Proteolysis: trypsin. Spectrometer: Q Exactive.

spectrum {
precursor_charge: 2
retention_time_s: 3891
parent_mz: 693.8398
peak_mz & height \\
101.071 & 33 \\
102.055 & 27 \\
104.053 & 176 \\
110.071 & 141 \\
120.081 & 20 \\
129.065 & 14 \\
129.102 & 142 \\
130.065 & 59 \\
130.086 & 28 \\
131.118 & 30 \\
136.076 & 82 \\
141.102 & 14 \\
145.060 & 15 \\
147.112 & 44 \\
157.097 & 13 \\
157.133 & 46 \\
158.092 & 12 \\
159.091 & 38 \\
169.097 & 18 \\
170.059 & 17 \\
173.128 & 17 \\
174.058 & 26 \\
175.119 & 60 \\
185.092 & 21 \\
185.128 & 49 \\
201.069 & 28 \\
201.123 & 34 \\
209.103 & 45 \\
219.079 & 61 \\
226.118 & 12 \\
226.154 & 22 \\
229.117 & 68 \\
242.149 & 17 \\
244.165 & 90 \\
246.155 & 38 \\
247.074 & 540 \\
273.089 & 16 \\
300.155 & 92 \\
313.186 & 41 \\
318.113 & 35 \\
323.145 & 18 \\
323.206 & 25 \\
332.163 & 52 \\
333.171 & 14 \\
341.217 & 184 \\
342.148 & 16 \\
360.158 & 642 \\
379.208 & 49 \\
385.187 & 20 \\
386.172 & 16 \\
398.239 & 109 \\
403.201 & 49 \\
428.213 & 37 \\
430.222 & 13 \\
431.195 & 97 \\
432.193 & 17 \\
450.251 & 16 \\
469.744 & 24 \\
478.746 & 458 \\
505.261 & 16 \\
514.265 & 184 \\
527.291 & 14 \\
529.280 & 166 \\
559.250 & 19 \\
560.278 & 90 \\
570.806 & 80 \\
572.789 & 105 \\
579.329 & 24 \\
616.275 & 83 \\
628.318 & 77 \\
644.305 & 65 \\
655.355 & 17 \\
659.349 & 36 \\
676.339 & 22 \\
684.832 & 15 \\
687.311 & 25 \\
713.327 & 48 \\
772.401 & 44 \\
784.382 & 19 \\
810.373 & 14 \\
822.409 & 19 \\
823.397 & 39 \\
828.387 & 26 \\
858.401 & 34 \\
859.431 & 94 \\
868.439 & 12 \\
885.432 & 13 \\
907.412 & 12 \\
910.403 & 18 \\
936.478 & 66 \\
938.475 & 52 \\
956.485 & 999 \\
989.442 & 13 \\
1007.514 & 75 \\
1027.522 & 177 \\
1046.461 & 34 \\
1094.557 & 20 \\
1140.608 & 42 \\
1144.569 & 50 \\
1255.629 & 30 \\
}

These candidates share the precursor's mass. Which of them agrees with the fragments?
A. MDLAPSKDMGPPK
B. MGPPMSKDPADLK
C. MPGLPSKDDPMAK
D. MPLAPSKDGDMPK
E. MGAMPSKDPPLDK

Select A (MDLAPSKDMGPPK). Matched b and y ions by option: 23 for A, 3 for B, 3 for C, 4 for D and 4 for E.

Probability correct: 99%
Marked peaks:
- y9, 956.485
- b3, 360.158
- b2, 247.074
- y9^2, 478.746
- y10^2, 514.265
- y3, 341.217
- y10, 1027.522
- immonium M, 104.053
- y5, 529.280
- y1-H2O, 129.102
- y4, 398.239
- b4, 431.195
- y8, 859.431
- int. DLA, 300.155
- y2, 244.165
- int. PSKDMG, 616.275
- y11^2, 570.806
- y12^2, 628.318
- int. DL, 229.117
- y6, 644.305
- a2, 219.079
- a3, 332.163
- y9-H2O, 938.475
- a4, 403.201
- int. LA, 185.128
- int. LA-CO, 157.133
- y1, 147.112
- y7, 772.401
- y11, 1140.608
- int. PSK, 313.186
- int. PSKD, 428.213
- b8, 858.401
- b10, 1046.461
- int. DL-CO, 201.123
- y12, 1255.629
- y1-NH3, 130.086
- y3-H2O, 323.206
- y9-H2O^2, 469.744
- y2-H2O, 226.154
- int. PS, 185.092
- int. PSKDM, 559.250
- int. AP, 169.097
- int. KDMG, 432.193
- y10-H2O^2, 505.261
- b3-H2O, 342.148
- p-H2O^2, 684.832
- int. AP-CO, 141.102
- int. PS-CO, 157.097
- y8^2, 430.222
- b9, 989.442